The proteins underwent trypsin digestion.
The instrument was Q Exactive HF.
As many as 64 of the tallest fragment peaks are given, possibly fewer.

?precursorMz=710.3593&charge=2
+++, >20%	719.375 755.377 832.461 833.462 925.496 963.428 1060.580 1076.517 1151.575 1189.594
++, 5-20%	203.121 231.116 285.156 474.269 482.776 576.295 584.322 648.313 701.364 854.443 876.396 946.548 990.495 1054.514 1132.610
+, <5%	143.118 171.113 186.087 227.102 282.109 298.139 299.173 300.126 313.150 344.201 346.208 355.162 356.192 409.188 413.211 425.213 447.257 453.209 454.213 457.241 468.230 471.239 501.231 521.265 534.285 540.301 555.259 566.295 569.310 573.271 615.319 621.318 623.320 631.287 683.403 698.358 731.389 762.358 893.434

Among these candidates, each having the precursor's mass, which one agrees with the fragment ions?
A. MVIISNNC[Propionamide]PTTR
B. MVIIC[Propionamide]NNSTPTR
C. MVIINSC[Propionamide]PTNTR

The answer is A, MVIISNNC[Propionamide]PTTR. Match counts for b and y ions: 9 for A, 6 for B and 6 for C.

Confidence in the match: fairly high, 90%
Ion assignments:
mz,ion
203.121,a2
231.116,b2
344.201,b3
457.241,y4-NH3
474.269,y4
631.287,y5-NH3
648.313,y5
755.377,b7-NH3
762.358,y6
876.396,y7
963.428,y8
1076.517,y9
1189.594,y10